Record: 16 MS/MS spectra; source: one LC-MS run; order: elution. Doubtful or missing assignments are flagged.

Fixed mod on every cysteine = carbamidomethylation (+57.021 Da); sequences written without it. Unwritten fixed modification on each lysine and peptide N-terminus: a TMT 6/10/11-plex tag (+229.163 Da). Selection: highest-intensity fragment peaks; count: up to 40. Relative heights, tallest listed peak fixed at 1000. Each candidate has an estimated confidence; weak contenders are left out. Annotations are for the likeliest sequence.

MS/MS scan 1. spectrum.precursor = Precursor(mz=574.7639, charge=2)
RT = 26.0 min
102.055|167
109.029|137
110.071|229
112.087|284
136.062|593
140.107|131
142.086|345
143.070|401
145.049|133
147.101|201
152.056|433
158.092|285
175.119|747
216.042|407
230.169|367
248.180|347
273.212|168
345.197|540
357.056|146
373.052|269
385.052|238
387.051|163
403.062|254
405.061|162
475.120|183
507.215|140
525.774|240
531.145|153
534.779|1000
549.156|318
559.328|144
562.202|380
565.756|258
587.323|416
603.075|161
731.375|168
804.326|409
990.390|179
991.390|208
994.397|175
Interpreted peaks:
102.055  imm E
112.087  imm R-NH3
158.092  y1-NH3
175.119  y1
216.042  imm Y(ph)
230.169  tag ion
345.197  b1
525.774  precursor-H3PO4^2
559.328  a3
562.202  y4
565.756  precursor-H2O^2
587.323  b3
731.375  b5
804.326  y6
ID: DIESGY(ph)R (95%)
Modifications: phosphorylation on Y6 | Theoretical neutral mass: 1147.5114 Da | Share of listed intensity explained: 41% | Cleavages seen: 4 of 6

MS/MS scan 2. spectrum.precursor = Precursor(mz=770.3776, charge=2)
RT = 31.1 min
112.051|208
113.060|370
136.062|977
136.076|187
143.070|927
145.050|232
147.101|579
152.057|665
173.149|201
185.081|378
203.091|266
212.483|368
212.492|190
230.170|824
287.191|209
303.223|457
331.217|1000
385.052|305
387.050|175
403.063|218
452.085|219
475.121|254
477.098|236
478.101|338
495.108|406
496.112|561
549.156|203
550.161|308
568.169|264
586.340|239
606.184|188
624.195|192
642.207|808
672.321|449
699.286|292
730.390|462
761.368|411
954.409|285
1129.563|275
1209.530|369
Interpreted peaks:
136.076  imm Y
230.170  tag ion
303.223  a1
331.217  b1
586.340  b4
699.286  y5
761.368  precursor-H2O^2
954.409  y8
1209.530  y11
ID: TPGTPGTPSY(ph)PR (90%)
Modifications: phosphorylation on Y10 | Theoretical neutral mass: 1538.7333 Da | Share of listed intensity explained: 26% | Cleavages seen: 3 of 11

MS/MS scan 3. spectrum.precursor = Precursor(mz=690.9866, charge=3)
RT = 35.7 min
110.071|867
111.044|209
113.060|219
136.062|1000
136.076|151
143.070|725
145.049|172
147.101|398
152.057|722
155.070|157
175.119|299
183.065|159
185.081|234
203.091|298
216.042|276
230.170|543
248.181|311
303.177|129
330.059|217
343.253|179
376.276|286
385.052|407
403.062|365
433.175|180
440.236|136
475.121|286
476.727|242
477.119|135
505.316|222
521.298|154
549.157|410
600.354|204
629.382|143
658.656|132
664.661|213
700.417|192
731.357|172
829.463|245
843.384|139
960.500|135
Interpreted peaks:
110.071  imm H
136.076  imm Y
175.119  y1
216.042  imm Y(ph)
230.170  tag ion
303.177  y2
343.253  b1
440.236  y3
629.382  b4
700.417  b5
731.357  y5
829.463  b6
960.500  b7
ID: LAQSAEMY(ph)HYQHQR (90%) or LAQSAEMYHY(ph)QHQR (5%)
The fragments leave the site open.
Modifications: phosphorylation on Y8 | Theoretical neutral mass: 2069.9345 Da | Share of listed intensity explained: 30% | Cleavages seen: 9 of 13

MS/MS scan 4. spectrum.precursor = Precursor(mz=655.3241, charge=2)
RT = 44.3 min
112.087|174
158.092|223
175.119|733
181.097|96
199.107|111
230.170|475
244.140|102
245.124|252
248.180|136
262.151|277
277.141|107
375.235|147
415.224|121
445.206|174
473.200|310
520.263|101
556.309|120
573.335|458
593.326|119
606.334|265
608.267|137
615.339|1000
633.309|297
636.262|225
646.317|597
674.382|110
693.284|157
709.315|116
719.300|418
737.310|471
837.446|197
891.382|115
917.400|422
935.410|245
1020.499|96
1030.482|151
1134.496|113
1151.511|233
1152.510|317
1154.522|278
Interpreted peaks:
112.087  imm R-NH3
158.092  y1-NH3
175.119  y1
181.097  internal TP-H2O
199.107  internal TP
230.170  tag ion
244.140  y2-H2O
245.124  y2-NH3
262.151  y2
375.235  y3
445.206  a1
473.200  b1
556.309  y5-NH3
573.335  y5
606.334  precursor-H3PO4^2
608.267  a2
636.262  b2
646.317  precursor-H2O^2
674.382  y6
709.315  a3
719.300  b3-H2O
737.310  b3
837.446  y7
917.400  b5-H2O
935.410  b5
1030.482  b6-H2O
ID: Y(ph)YTPTISR (99%)
Modifications: phosphorylation on Y1 | Theoretical neutral mass: 1308.6318 Da | Share of listed intensity explained: 69% | Cleavages seen: 6 of 7

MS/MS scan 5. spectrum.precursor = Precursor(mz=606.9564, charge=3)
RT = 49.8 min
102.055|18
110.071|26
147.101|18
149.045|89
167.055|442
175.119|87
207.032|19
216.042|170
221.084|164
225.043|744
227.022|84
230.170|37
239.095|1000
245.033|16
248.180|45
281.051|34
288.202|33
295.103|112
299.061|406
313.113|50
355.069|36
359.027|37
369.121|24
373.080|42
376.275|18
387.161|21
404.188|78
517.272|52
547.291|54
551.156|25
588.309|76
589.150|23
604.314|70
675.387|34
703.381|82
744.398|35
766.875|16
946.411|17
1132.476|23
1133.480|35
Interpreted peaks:
102.055  imm E
175.119  y1
216.042  imm Y(ph)
230.170  tag ion
387.161  y4-NH3
404.188  y4
517.272  y5
547.291  b3
588.309  y6
604.314  b4
675.387  a5
703.381  b5
744.398  y8
946.411  b6
1132.476  b8
ID: TTDGVY(ph)EGVAIGGDR (90%)
Modifications: phosphorylation on Y6 | Theoretical neutral mass: 1817.8400 Da | Share of listed intensity explained: 19% | Cleavages seen: 10 of 14

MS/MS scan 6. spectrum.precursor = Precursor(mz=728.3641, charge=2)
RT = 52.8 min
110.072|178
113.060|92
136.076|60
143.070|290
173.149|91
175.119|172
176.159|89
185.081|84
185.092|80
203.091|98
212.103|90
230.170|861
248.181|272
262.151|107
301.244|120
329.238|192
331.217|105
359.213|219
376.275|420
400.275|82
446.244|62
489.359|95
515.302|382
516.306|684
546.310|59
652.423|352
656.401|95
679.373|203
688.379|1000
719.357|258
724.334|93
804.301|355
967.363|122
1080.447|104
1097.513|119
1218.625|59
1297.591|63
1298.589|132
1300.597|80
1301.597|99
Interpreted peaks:
136.076  imm Y
230.170  tag ion
331.217  a1
359.213  b1
376.275  y1
446.244  b2
489.359  y2
652.423  y3
679.373  precursor-H3PO4^2
719.357  precursor-H2O^2
804.301  b4
967.363  b5
1080.447  b6
1097.513  y6
ID: ESY(ph)DYLK (99%)
Modifications: phosphorylation on Y3 | Theoretical neutral mass: 1454.7100 Da | Share of listed intensity explained: 41% | Cleavages seen: 5 of 6

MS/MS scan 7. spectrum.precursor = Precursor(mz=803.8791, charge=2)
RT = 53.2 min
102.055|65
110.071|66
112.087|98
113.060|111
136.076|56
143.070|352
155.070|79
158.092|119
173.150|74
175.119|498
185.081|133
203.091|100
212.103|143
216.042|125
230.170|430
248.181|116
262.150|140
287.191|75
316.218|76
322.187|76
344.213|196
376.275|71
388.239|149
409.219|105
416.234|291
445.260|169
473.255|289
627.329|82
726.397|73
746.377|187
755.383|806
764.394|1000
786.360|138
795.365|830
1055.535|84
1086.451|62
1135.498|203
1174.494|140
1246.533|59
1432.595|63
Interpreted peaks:
102.055  imm E
112.087  imm R-NH3
136.076  imm Y
158.092  y1-NH3
175.119  y1
216.042  imm Y(ph)
230.170  tag ion
316.218  a1
322.187  y2
344.213  b1
409.219  y3
445.260  a2
473.255  b2
795.365  precursor-NH3^2
ID: NEPNSY(ph)AISFR (75%) or NEPNS(ph)YAISFR (25%)
The fragments leave the site open.

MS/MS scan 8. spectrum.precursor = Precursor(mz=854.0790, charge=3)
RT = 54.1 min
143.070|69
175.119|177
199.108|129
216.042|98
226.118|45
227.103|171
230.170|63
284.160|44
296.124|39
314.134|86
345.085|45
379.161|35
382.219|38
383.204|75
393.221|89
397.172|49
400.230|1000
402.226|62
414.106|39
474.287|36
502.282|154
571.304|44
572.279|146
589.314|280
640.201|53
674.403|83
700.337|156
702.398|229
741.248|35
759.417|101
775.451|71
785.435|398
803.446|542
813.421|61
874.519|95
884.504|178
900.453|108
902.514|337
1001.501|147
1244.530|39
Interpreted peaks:
175.119  y1
199.108  internal PE-CO
216.042  imm Y(ph)
226.118  internal PQ
227.103  internal PE
230.170  tag ion
296.124  internal PES-H2O
314.134  internal PES
345.085  internal TY(ph)
382.219  y3-H2O
383.204  y3-NH3
400.230  y3
474.287  a3
502.282  b3
571.304  b4-H2O
572.279  y5
589.314  b4
674.403  a5
700.337  y6
702.398  b5
775.451  a6
785.435  b6-H2O
803.446  b6
813.421  y7
874.519  a7
884.504  b7-H2O
900.453  y8
902.514  b7
1001.501  y9
1244.530  y10
ID: SGQSLTVPESTY(ph)TSIQGDPQR (85%) or SGQSLTVPES(ph)TYTSIQGDPQR (10%)
The fragments leave the site open.
Modifications: phosphorylation on Y12 | Theoretical neutral mass: 2559.2057 Da | Share of listed intensity explained: 90% | Cleavages seen: 13 of 20

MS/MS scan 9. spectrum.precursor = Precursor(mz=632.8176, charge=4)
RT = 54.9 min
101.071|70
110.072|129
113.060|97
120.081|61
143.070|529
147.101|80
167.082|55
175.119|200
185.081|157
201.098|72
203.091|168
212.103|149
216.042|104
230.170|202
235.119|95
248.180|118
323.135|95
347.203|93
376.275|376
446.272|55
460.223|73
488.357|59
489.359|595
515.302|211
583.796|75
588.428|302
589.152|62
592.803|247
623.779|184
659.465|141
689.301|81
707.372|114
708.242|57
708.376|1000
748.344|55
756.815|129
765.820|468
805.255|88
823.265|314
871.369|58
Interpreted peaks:
101.071  imm Q
110.072  imm H
212.103  internal PN
216.042  imm Y(ph)
230.170  tag ion
235.119  internal PH
376.275  y1
489.359  y2
588.428  y3
589.152  internal TY(ph)ED
659.465  y4
708.242  internal PHTY(ph)E
708.376  b4
756.815  b10-H2O^2
765.820  b10^2
823.265  internal PHTY(ph)ED
871.369  b12^2
ID: TYVDPHTY(ph)EDPNQAVLK (85%)
Modifications: phosphorylation on Y8 | Theoretical neutral mass: 2527.2402 Da | Share of listed intensity explained: 59% | Cleavages seen: 7 of 16

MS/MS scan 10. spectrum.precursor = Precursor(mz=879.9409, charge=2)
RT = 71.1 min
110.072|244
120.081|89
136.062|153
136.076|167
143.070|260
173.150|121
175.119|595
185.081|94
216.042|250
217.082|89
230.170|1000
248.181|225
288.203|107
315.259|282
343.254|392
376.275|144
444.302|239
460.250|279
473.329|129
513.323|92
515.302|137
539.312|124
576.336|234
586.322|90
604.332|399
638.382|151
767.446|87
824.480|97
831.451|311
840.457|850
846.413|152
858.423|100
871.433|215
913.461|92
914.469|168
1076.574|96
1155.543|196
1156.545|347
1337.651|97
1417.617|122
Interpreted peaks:
136.076  imm Y
175.119  y1
216.042  imm Y(ph)
230.170  tag ion
288.203  y2
315.259  a1
343.254  b1
444.302  b2
576.336  a3
586.322  b3-H2O
604.332  b3
846.413  y6
871.433  precursor-NH3^2
913.461  b6
1155.543  y9
ID: LTCPPDY(ph)TLTLR (98%)
Modifications: phosphorylation on Y7 | Theoretical neutral mass: 1757.8626 Da | Share of listed intensity explained: 49% | Cleavages seen: 6 of 11

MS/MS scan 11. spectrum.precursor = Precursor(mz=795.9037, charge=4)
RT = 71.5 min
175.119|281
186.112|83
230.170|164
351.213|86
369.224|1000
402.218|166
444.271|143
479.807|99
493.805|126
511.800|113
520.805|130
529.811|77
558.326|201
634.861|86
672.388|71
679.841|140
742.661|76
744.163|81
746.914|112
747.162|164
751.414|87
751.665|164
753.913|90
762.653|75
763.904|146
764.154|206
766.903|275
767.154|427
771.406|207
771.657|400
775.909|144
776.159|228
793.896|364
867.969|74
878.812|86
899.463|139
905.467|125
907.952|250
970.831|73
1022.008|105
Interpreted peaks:
175.119  y1
230.170  tag ion
351.213  y3-H2O
369.224  y3
402.218  b2
444.271  b4^2
493.805  b5^2
520.805  y8-H3PO4^2
558.326  b6^2
634.861  y10-H3PO4^2
679.841  b7^2
771.406  precursor-H3PO4^4
771.657  precursor-H3PO4^4+i
793.896  b9^2
907.952  b11^2
1022.008  b13^2
ID: GDKQVEY(ph)LDLDLDSGKST(ph)PPR (65%) or GDKQVEY(ph)LDLDLDS(ph)GKSTPPR (20%) or GDKQVEY(ph)LDLDLDSGKS(ph)TPPR (15%)
The fragments leave the site open.

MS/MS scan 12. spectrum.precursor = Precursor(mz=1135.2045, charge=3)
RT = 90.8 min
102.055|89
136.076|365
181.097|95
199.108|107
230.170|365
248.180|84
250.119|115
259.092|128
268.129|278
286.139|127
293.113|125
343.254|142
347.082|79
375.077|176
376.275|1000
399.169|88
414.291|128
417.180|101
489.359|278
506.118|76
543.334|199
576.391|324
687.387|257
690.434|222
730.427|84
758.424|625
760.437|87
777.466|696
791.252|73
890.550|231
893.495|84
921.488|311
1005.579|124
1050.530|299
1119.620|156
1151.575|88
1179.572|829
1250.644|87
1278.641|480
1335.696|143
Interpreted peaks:
102.055  imm E
136.076  imm Y
181.097  internal PT-H2O
199.108  internal PT
230.170  tag ion
259.092  internal EE
268.129  internal PTS-H2O
286.139  internal PTS
293.113  internal YE
343.254  b1
347.082  internal MY(ph)-CO
375.077  internal MY(ph)
376.275  y1
414.291  b2
417.180  internal PTSM
489.359  y2
506.118  internal MMY(ph)
543.334  b3
576.391  y3
687.387  b5
690.434  y4
730.427  a6
758.424  b6
760.437  y5-NH3
777.466  y5
791.252  internal PTSMMY(ph)
890.550  y6
893.495  a7
921.488  b7
1005.579  y7
1050.530  b8
1119.620  y8
1151.575  a9
1179.572  b9
1250.644  a10
1278.641  b10
1335.696  y10
ID: LAEGSAYEEVPTSMMY(ph)SENDISNSIK (55%) or LAEGSAYEEVPTS(ph)MMYSENDISNSIK (20%) or LAEGSAYEEVPT(ph)SMMYSENDISNSIK (10%)
The fragments leave the site open.

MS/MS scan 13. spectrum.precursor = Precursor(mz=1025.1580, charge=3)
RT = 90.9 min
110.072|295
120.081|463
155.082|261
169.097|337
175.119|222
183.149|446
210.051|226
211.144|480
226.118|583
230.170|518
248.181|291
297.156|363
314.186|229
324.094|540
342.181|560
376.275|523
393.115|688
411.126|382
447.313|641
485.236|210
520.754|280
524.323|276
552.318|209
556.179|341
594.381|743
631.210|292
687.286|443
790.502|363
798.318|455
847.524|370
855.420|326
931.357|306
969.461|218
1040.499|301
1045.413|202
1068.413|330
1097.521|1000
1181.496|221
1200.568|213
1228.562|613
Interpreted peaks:
110.072  imm H
120.081  imm F
175.119  y1
230.170  tag ion
342.181  internal PPF
552.318  internal PPFPI
687.286  y5
798.318  y6-H2O
855.420  b5
931.357  y7
969.461  b6
1040.499  b7
1068.413  y8
1097.521  b8
1181.496  y9
1200.568  a9
1228.562  b9
ID: FNSYNNAGMPPFPIIIHDEPTY(ph)AR (90%)
Modifications: phosphorylation on Y22 | Theoretical neutral mass: 3072.4408 Da | Share of listed intensity explained: 42% | Cleavages seen: 10 of 23

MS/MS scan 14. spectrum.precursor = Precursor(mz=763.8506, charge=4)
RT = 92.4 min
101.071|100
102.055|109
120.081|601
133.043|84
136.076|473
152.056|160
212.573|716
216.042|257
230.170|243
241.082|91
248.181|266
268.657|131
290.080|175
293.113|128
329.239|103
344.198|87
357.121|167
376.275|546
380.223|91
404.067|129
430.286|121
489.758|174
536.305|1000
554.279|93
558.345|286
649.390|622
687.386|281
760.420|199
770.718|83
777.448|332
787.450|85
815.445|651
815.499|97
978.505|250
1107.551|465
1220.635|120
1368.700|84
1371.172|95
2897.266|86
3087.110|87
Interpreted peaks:
101.071  imm Q
102.055  imm E
120.081  imm F
133.043  imm C(cam)
136.076  imm Y
216.042  imm Y(ph)
230.170  tag ion
268.657  y2^2
290.080  internal CE
293.113  internal YE
329.239  b1
357.121  internal LY(ph)
376.275  y1
404.067  internal Y(ph)C
430.286  b2
536.305  y2
558.345  b3
649.390  y3
687.386  b4
760.420  y4-NH3
777.448  y4
787.450  a5
815.445  b5
978.505  b6
1107.551  b7
1220.635  b8
ID: VTQEQYELY(ph)CEMGSTFQLCK (50%) or VTQEQYELYCEMGS(ph)TFQLCK (30%) or VTQEQYELYCEMGST(ph)FQLCK (20%)
The fragments leave the site open.

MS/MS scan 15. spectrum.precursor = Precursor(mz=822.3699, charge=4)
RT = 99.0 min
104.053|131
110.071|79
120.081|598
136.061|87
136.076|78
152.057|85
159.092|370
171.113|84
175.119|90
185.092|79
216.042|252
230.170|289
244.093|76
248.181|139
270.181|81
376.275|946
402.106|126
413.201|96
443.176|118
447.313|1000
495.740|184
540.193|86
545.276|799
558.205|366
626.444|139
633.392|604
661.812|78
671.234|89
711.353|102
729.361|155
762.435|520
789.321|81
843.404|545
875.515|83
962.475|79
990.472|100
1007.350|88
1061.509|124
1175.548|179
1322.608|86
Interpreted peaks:
104.053  imm M
120.081  imm F
136.076  imm Y
159.092  imm W
185.092  internal PS
216.042  imm Y(ph)
230.170  tag ion
376.275  y1
402.106  internal SAY(ph)
443.176  internal PSEE
447.313  y2
545.276  b3
558.205  internal PSEED
633.392  y3
711.353  b5-H2O
729.361  b5
762.435  y4
843.404  b6
875.515  y5
962.475  a7
990.472  b7
1061.509  b8
1175.548  b9
ID: EADPSNFANFSAY(ph)PSEEDMIEWAK (75%) or EADPSNFANFSAYPS(ph)EEDMIEWAK (10%) or EADPSNFANFS(ph)AYPSEEDMIEWAK (10%)
The fragments leave the site open.

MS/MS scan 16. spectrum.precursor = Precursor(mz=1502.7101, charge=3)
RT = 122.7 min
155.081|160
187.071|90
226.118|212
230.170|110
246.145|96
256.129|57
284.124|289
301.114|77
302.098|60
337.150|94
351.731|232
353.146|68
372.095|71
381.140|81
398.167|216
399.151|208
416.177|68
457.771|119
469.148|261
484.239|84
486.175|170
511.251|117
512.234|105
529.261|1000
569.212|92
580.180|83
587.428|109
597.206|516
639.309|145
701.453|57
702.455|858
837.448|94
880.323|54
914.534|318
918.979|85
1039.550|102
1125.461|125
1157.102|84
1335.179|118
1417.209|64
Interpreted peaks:
155.081  internal PG
187.071  internal GE
226.118  internal PQ
230.170  tag ion
246.145  y2
284.124  internal PGE
301.114  internal GEN
351.731  b2^2
372.095  internal QY(ph)
398.167  internal PGEN
457.771  b4^2
469.148  internal PQY(ph)
511.251  y5-H2O
512.234  y5-NH3
529.261  y5
587.428  b1
597.206  internal PQY(ph)Q
639.309  y6-H2O
702.455  b2
837.448  b10^2
914.534  b4
918.979  b11^2
1039.550  b13^2
1125.461  y9
1335.179  b18^2
ID: KDPDERPTFEYIQSFLEDYFTATEPQY(ph)QPGENL (85%)
Modifications: phosphorylation on Y27 | Theoretical neutral mass: 4505.1034 Da | Share of listed intensity explained: 81% | Cleavages seen: 10 of 32

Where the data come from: Derived from Homo sapiens. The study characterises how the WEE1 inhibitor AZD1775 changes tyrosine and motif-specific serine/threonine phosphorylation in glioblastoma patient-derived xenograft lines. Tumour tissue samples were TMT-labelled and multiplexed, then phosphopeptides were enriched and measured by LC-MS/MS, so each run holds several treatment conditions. Conditions of this sample: strain: patient-derived xenograft line GBM84; material: glioblastoma xenograft tumour tissue; health: glioblastoma; method: TMT10plex labelling. The sample was digested using trypsin. Ions fragmented via HCD.